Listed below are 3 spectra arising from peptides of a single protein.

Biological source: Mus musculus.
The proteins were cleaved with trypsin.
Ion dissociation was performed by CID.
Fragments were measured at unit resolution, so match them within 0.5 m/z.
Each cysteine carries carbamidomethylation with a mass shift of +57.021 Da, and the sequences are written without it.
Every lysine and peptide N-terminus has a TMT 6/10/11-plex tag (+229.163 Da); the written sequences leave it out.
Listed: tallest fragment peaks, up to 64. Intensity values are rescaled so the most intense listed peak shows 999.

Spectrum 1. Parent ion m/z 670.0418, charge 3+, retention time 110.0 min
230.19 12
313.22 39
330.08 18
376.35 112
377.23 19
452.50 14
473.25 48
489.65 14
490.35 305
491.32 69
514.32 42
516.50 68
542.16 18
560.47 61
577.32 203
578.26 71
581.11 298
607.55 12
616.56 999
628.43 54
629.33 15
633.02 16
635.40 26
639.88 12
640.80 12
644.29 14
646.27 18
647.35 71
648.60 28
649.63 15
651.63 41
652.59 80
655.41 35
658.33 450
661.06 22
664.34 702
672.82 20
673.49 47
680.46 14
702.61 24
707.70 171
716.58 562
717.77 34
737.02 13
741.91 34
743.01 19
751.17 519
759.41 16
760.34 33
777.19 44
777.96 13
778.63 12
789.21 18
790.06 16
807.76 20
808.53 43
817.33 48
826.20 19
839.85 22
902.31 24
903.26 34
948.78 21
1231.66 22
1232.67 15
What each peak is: 376.35 -> y1; 377.23 -> y1 13C; 473.25 -> y2-NH3; 490.35 -> y2; 491.32 -> y2 13C; 514.32 -> b3; 516.50 -> b7++; 577.32 -> y3; 578.26 -> y3 13C; 581.11 -> b8++; 616.56 -> b9++; 647.35 -> y4-NH3; 664.34 -> y4; 707.70 -> b11-H2O++; 716.58 -> b11++; 751.17 -> b12-H2O++; 1231.66 -> b9; 1232.67 -> b9 13C
Potential peptides:
1. NAVFQLEEALSSNK, 0.99

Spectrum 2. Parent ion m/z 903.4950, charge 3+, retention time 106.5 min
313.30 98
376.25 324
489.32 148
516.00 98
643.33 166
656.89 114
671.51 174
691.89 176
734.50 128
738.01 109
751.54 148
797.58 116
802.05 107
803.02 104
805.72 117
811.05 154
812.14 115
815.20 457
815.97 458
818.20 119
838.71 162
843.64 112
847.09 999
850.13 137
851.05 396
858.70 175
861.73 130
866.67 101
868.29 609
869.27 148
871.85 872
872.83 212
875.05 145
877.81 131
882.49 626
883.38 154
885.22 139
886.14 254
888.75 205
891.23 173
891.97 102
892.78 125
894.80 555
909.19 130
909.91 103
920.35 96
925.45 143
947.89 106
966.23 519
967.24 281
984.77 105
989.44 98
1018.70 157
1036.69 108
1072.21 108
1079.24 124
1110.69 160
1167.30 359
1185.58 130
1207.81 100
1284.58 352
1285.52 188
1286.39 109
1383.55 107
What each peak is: 376.25 -> y1; 489.32 -> y2; 671.51 -> b10++; 751.54 -> b11++; 815.20 -> b13++; 871.85 -> b14++; 891.23 -> y5-H2O or b15-H2O++; 892.78 -> y14++; 909.19 -> y5; 925.45 -> b6; 966.23 -> y6; 967.24 -> y6 13C; 1079.24 -> y7; 1110.69 -> b18++ or y18-H2O++; 1167.30 -> b19++; 1185.58 -> b8; 1284.58 -> b9; 1285.52 -> b9 13C
Potential peptides:
1. LQNLNIFLVGCGAIGCEMLK, 0.99

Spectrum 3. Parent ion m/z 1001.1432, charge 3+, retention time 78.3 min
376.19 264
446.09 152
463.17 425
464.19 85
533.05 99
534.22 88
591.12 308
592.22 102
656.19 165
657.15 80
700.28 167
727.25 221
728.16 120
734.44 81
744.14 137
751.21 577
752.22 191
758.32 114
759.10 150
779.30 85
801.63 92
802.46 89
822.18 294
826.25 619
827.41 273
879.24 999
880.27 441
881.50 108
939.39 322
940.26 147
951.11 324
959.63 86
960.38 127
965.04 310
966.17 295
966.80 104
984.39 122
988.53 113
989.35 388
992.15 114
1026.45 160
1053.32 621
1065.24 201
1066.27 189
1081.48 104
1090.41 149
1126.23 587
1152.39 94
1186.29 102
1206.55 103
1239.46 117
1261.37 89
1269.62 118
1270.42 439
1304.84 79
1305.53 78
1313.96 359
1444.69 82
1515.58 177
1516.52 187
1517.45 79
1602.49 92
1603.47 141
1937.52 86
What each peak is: 376.19 -> y1 or y5++; 446.09 -> b2; 463.17 -> y2; 464.19 -> y2 13C; 533.05 -> y8++; 534.22 -> y3; 591.12 -> y4; 592.22 -> y4 13C; 656.19 -> b4; 657.15 -> b4 13C; 700.28 -> y11++; 727.25 -> b5; 728.16 -> b5 13C; 744.14 -> y12++; 751.21 -> y5; 752.22 -> y5 13C; 758.32 -> b12++; 779.30 -> y13++; 801.63 -> b13++; 822.18 -> y6; 826.25 -> b6; 827.41 -> b6 13C; 879.24 -> y7; 880.27 -> y7 13C; 939.39 -> b7; 940.26 -> b7 13C; 988.53 -> y16++; 1026.45 -> b8; 1065.24 -> y8; 1081.48 -> b18-H2O++; 1090.41 -> b18++; 1126.23 -> b19++; 1152.39 -> y9; 1239.46 -> y10; 1270.42 -> b22++; 1313.96 -> b23++; 1444.69 -> b11; 1515.58 -> b12; 1516.52 -> b12 13C; 1602.49 -> b13
Potential peptides:
1. SEPLAVLSCEEASCSSWGACGASK, 0.99

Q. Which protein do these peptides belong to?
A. Ubiquitin-like modifier-activating enzyme 6 (Uba6, Q8C7R4).

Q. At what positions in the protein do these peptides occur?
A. SEPLAVLSCEEASCSSWGACGASK (4-27), LQNLNIFLVGCGAIGCEMLK (458-477), NAVFQLEEALSSNK (823-836).

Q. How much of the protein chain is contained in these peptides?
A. That is 58 of 1053 residues, so 6%.